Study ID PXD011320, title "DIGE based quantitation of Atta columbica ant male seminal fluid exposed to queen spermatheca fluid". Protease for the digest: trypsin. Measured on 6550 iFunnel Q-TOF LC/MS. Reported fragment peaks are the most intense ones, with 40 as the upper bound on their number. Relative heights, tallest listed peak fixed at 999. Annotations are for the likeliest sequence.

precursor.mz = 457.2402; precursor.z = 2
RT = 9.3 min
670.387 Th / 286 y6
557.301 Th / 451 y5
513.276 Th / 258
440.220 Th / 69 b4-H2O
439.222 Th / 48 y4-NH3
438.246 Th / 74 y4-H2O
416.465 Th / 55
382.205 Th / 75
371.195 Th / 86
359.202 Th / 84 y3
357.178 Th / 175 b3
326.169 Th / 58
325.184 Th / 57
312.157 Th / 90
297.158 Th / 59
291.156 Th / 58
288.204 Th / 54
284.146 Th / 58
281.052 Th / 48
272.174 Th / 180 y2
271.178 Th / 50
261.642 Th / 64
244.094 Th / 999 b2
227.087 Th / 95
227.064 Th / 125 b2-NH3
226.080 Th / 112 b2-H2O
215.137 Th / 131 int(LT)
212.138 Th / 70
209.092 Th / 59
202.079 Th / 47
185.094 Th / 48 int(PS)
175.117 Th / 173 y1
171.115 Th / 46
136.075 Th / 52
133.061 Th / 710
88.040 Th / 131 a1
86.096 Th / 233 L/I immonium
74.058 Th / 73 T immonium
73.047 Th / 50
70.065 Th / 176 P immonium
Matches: {"DQLTPSPR": 0.98}
Elemental formula: C38H64N12O14 | Monoisotopic mass: 912.4665 Da | Matched intensity: 62% | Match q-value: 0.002 | Observed mass: 912.466 Da | Order taken from the database: D1-Q2, T4-P5